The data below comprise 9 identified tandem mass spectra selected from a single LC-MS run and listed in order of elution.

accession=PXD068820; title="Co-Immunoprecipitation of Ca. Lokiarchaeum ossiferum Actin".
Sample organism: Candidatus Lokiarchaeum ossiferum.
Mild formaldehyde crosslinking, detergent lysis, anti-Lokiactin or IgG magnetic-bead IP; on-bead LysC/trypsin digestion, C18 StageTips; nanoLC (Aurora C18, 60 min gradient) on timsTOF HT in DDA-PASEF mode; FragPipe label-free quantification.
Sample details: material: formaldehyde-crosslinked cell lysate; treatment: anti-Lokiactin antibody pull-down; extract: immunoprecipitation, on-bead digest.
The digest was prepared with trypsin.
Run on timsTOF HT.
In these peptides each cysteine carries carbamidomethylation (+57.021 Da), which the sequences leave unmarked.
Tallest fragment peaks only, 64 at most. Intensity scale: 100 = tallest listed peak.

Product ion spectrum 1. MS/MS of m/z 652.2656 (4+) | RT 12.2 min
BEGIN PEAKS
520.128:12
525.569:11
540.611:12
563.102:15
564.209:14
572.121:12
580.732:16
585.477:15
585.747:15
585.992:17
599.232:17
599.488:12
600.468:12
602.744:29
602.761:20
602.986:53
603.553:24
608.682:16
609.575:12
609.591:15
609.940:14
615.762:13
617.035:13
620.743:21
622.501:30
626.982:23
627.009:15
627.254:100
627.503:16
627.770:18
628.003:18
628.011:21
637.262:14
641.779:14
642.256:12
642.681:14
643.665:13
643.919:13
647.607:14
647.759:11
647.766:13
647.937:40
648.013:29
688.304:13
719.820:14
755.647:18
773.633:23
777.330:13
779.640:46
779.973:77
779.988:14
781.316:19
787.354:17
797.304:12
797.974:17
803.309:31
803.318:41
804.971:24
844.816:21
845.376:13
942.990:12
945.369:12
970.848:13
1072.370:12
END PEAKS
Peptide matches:
1) TPAPVAEHDHEHDHDHDHDHEE | fairly high
Precursor mass error: +3.6 ppm; Backbone bonds with an ion: 8 of 21; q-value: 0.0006; Source protein: peptidylprolyl isomerase (NEF87_003691, A0ABY6HVI2)
Annotated peaks: 779.973 is y(19)+++ isotope, 779.640 is y(19)+++, 803.318 is y(20)+++, 648.013 is precursor-NH3++++, 602.744 is y(20)++++, 844.816 is y(13)++, 787.354 is b(14)++, 627.009 is y(21)++++, 647.607 is b(17)+++, 970.848 is y(15)++, 777.330 is b(20)+++, 647.759 is precursor-H2O++++

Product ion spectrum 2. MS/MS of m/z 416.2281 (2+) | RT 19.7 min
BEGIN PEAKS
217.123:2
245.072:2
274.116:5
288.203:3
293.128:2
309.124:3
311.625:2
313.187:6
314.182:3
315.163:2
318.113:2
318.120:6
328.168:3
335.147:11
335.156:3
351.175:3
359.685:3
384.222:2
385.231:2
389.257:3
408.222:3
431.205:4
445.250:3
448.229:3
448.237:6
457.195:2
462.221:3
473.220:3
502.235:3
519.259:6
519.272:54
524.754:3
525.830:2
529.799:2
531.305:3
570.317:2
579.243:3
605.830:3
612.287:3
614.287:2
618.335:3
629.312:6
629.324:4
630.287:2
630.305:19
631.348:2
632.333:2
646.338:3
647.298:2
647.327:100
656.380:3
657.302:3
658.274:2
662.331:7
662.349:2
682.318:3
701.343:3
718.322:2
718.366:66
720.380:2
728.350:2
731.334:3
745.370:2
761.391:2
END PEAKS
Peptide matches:
1) LAQAICR | high
Precursor mass error: -1.9 ppm; Backbone bonds with an ion: 5 of 6; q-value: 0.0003; Source protein: Small ribosomal subunit protein uS13 (rps13, A0ABY6I0N7)
Annotated peaks: 647.327 is y(5), 718.366 is y(6), 519.272 is y(4), 630.305 is y(5)-NH3, 335.147 is y(2), 313.187 is b(3), 448.237 is y(3), 318.120 is y(2)-NH3, 431.205 is y(3)-NH3, 359.685 is y(6)++, 351.175 is y(6)-NH3++, 701.343 is y(6)-NH3, 502.235 is y(4)-NH3, 473.220 is internal-QAIC, 384.222 is b(4)

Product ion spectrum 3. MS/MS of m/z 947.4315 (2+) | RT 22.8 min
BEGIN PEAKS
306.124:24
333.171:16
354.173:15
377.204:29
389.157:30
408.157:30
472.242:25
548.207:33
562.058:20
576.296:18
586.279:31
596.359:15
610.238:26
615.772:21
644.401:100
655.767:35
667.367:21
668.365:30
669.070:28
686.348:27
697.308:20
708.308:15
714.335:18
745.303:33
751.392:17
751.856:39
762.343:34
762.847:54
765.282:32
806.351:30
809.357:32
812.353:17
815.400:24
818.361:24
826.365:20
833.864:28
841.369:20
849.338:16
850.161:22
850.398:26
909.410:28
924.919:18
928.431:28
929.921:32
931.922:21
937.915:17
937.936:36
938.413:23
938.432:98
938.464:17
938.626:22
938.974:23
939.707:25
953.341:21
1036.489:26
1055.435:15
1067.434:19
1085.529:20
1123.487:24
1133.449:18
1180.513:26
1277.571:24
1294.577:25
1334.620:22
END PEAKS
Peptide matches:
1) QLETQNGSNIEESSTEK | fairly high
Precursor mass error: -6.1 ppm; Backbone bonds with an ion: 7 of 16; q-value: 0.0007; Source protein: Peptidase C39-like domain-containing protein (NEF87_000161, A0ABY6HMT6)
Annotated peaks: 938.432 is precursor-H2O++, 762.847 is y(14)++ isotope, 762.343 is y(14)++, 809.357 is y(7), 377.204 is y(3), 686.348 is a(6), 1180.513 is y(11), 1036.489 is y(9), 472.242 is b(4), 1294.577 is y(12), 818.361 is y(15)-NH3++, 1277.571 is y(12)-NH3, 697.308 is b(6)-NH3, 841.369 is b(8)-NH3, 1085.529 is b(10), 714.335 is b(6)

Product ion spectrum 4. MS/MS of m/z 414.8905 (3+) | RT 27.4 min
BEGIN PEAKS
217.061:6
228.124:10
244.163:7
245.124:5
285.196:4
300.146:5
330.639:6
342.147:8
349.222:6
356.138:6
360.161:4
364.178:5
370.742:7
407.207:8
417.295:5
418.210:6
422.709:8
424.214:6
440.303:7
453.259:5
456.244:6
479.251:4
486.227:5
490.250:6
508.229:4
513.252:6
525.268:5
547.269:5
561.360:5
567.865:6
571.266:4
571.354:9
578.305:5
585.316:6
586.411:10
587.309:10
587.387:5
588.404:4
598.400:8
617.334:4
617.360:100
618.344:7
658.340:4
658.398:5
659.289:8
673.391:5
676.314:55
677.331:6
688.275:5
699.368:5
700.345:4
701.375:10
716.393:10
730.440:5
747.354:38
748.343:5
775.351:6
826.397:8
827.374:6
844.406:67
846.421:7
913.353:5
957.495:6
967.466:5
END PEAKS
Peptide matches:
1) ITAIPAYNSHR | high
Precursor mass error: -1.6 ppm; Backbone bonds with an ion: 5 of 10; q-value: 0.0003; Source protein: MBL fold metallo-hydrolase (NEF87_000826, A0ABY6HMA0)
Annotated peaks: 844.406 is y(7), 676.314 is y(5), 747.354 is y(6), 422.709 is y(7)++, 659.289 is y(5)-NH3, 826.397 is y(7)-H2O, 513.252 is y(4), 827.374 is y(7)-NH3, 957.495 is y(8), 479.251 is y(8)++

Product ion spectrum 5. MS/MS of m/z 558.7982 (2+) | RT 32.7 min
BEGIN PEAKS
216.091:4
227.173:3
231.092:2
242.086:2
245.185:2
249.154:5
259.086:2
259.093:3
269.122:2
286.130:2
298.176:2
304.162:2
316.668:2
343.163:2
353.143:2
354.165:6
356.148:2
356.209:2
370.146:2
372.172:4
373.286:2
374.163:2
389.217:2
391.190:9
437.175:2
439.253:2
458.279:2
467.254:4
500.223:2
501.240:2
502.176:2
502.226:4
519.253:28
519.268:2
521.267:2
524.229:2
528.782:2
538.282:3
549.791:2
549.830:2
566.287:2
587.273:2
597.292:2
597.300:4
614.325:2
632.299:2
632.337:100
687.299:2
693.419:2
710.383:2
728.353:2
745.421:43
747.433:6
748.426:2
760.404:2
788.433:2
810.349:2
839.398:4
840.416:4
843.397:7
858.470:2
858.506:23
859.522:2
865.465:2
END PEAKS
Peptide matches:
1) EELILQSER | high
Precursor mass error: -0.4 ppm; Backbone bonds with an ion: 6 of 8; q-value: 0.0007; Source protein: Tungsten-containing aldehyde ferredoxin oxidoreductase (NEF87_000081, A0ABY6HJT9)
Annotated peaks: 632.337 is y(5), 745.421 is y(6), 519.253 is y(4), 858.506 is y(7), 391.190 is y(3), 354.165 is b(3)-H2O, 502.226 is y(4)-NH3, 467.254 is b(4)-H2O, 259.093 is b(2), 614.325 is y(5)-H2O, 549.791 is precursor-H2O++, 304.162 is y(2), 501.240 is y(4)-H2O, 374.163 is y(3)-NH3

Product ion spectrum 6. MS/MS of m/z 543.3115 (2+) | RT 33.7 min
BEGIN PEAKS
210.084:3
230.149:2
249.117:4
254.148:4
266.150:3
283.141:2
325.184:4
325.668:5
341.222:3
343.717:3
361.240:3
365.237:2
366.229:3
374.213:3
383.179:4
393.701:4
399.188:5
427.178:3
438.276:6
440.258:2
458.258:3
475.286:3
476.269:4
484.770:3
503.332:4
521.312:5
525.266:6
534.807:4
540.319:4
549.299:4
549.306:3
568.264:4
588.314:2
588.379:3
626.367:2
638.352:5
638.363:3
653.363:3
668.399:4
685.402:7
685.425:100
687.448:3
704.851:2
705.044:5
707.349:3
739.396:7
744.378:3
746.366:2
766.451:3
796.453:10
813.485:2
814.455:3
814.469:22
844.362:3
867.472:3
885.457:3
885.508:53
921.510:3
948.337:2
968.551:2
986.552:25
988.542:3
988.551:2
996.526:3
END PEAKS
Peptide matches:
1) VTAEPLNLTK | high
Precursor mass error: -4.0 ppm; Backbone bonds with an ion: 7 of 9; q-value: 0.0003; Source protein: Isoleucine--tRNA ligase (NEF87_004628, A0ABY6HXU0)
Annotated peaks: 685.425 is y(6), 885.508 is y(8), 986.552 is y(9), 814.469 is y(7), 796.453 is y(7)-H2O, 399.188 is internal-TAEP, 254.148 is b(3)-H2O, 668.399 is y(6)-NH3, 534.807 is precursor-NH3++, 325.184 is internal-PLN, 341.222 is internal-LNL, 484.770 is y(9)-H2O++, 475.286 is y(4), 921.510 is b(9)-H2O, 458.258 is y(4)-NH3, 588.379 is y(5), 361.240 is y(3), 968.551 is y(9)-H2O, 230.149 is y(2)-H2O

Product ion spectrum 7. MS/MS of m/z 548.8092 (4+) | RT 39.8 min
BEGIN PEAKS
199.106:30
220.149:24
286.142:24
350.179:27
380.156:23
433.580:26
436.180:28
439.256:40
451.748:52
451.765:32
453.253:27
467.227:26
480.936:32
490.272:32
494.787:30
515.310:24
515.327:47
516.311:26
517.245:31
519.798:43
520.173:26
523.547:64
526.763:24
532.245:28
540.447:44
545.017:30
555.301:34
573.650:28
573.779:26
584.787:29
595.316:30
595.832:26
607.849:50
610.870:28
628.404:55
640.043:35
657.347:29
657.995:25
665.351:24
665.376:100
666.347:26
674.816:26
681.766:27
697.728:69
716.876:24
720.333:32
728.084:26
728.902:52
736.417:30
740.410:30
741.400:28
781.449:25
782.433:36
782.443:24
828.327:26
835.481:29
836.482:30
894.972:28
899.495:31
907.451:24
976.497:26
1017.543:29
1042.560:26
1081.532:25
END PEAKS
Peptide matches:
1) TPPVELVKDPVDHHLPASLK | fairly high
Precursor mass error: +3.5 ppm; Backbone bonds with an ion: 9 of 19; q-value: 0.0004
Annotated peaks: 665.376 is y(18)+++, 697.728 is y(19)+++, 523.547 is y(19)++++, 628.404 is y(6), 728.902 is y(13)++, 515.327 is y(5), 439.256 is internal-PVEL, 451.765 is y(8)++, 490.272 is b(9)++, 899.495 is y(16)++, 199.106 is b(2), 736.417 is b(7), 1017.543 is y(9)

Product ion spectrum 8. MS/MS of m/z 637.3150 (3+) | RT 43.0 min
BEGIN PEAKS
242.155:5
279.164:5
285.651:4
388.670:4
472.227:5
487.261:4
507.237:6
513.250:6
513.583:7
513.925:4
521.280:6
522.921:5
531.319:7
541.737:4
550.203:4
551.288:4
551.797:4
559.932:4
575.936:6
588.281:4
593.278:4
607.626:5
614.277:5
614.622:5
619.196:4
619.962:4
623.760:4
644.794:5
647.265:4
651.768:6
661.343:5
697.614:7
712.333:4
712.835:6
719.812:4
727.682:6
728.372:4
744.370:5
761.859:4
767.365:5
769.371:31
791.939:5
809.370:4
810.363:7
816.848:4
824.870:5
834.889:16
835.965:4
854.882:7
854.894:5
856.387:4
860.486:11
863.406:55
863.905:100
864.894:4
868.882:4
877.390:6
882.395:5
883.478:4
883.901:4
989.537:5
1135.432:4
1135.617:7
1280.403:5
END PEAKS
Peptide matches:
1) ALGMNCQFQTIDDRLK | fairly high
Precursor mass error: +2.4 ppm; Backbone bonds with an ion: 7 of 15; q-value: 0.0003; Source protein: Uncharacterized protein (NEF87_003947, A0ABY6HZA1)
Annotated peaks: 863.905 is y(14)++ isotope, 863.406 is y(14)++, 769.371 is y(12)++, 834.889 is y(13)++, 860.486 is y(7), 531.319 is y(4), 1135.617 is y(9), 575.936 is y(14)+++, 854.894 is y(14)-NH3++, 647.265 is b(6)

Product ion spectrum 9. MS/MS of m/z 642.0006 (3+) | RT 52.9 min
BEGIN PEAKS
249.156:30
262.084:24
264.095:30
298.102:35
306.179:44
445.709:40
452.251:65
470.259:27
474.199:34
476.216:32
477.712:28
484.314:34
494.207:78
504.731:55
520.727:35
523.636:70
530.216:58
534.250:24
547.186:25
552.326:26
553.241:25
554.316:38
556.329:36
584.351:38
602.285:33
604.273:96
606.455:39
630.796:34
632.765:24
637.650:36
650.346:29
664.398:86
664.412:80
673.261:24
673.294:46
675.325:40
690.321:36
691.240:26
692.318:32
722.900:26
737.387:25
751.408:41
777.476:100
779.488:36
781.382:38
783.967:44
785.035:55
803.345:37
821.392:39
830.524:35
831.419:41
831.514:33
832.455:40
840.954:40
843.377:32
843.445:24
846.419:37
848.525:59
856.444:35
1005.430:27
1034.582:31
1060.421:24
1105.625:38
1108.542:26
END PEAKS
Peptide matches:
1) NM(ox)ITGASQADAAILVFSAK | high
Precursor mass error: +1.5 ppm; Backbone bonds with an ion: 10 of 18; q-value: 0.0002; Source protein: Elongation factor 1-alpha (tuf, A0ABY6HQ50)
Annotated peaks: 777.476 is y(7), 604.273 is b(6), 664.398 is y(6), 452.251 is y(4), 848.525 is y(8), 673.294 is b(7)-H2O, 1105.625 is y(11), 830.524 is y(8)-H2O, 476.216 is b(4), 1034.582 is y(10), 1005.430 is b(10), 262.084 is b(2)